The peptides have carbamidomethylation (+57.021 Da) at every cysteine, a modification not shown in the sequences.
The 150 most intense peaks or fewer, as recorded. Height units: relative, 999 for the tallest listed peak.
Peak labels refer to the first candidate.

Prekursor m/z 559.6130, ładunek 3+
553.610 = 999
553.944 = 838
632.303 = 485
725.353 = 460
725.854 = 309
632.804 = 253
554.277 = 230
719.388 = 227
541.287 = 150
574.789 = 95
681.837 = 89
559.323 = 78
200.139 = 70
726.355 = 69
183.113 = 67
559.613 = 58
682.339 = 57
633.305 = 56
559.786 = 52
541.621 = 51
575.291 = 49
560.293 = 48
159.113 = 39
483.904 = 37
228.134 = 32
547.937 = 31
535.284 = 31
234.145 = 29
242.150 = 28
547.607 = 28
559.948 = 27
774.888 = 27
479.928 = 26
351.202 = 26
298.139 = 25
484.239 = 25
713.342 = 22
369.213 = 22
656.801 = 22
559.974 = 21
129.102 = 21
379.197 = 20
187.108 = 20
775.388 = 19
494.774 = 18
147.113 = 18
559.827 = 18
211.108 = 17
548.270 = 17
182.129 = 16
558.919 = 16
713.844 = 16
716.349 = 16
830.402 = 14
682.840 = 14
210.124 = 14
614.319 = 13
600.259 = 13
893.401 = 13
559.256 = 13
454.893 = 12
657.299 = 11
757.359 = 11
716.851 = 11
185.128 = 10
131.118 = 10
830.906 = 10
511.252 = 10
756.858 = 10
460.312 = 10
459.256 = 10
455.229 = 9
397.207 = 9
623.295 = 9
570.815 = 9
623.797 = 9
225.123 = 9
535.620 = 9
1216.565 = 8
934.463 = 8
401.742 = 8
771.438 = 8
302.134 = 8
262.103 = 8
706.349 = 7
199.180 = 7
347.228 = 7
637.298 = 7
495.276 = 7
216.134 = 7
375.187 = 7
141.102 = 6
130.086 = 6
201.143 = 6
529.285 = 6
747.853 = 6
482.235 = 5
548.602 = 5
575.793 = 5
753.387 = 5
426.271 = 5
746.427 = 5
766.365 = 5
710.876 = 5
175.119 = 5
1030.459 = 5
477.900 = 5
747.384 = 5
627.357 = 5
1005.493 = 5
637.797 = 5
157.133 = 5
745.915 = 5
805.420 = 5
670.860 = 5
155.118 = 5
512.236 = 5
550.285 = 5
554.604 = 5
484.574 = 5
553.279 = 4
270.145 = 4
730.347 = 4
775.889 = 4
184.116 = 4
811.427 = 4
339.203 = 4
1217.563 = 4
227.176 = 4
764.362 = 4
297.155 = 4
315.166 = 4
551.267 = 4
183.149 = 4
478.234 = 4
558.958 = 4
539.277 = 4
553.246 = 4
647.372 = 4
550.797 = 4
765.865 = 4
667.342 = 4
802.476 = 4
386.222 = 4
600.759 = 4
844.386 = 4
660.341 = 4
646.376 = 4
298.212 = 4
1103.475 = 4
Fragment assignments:
ion	m/z
y1 +K	147.11
y2 +S	234.15
y3 +L	347.23
y4 +L	460.31
y6 +GE	646.38
y7 +R	802.48
y7^2+	401.74
y8^2+ +D	459.26
y9^2+ +A	494.77
y10^2+ +C	574.79
y11^2+ +D	632.30
y12^2+ +V	681.84
y12^3+	454.89
y13^2+ +S	725.35
y13^3+	483.90
y14^2+ +V	774.89
b2 +QV	228.13
b3 +S	315.17
b14^2+	765.87
y1-18	129.10
y1-17	130.09
y2-18	216.13
y11-18^2+	623.30
y13-18^2+	716.35
b2-18	210.12
b2-17	211.11
b3-18	297.16
b3-17	298.14
b4-17	397.21
b5-18	511.25
b5-17	512.24
b11-18^2+	600.26
b12-18^2+	656.80
b13-18^2+	713.34
b14-18^2+	756.86
a2	200.14
prec-18^3+	553.61
prec^3+	559.61
int VS-28	159.11
int VS	187.11
int LL-28	199.18
int LL	227.18
int SVD	302.13
a2 M+1	201.14
y12^3+ M+1	455.23
y13^3+ M+1	484.24
y13^3+ M+2	484.57
y9^2+ M+1	495.28
prec-18^3+ M+1	553.94
prec-18^3+ M+2	554.28
prec^3+ M+1	559.95
y10^2+ M+1	575.29
y10^2+ M+2	575.79
b11-18^2+ M+1	600.76
y11-18^2+ M+1	623.80
y11^2+ M+1	632.80
y11^2+ M+2	633.31
b12-18^2+ M+1	657.30
y12^2+ M+1	682.34
y12^2+ M+2	682.84
b13-18^2+ M+1	713.84
y13-18^2+ M+1	716.85
y13^2+ M+1	725.85
y13^2+ M+2	726.36
b14-18^2+ M+1	757.36
b14^2+ M+1	766.37
y14^2+ M+1	775.39
y14^2+ M+2	775.89
Hits:
* QVSVDCADRGELLSK (prob. 0.99)
Modified residues: only the fixed ones | Molecular formula: C68H117N21O26S | Calculated mass: 1675.8199 Da | Precursor mass error: -1.6 ppm | Backbone bonds with an ion: 13 of 14 | Order not shown by the fragments: G10-E11

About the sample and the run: Fragmentation used: HCD. Source: synthetic peptides.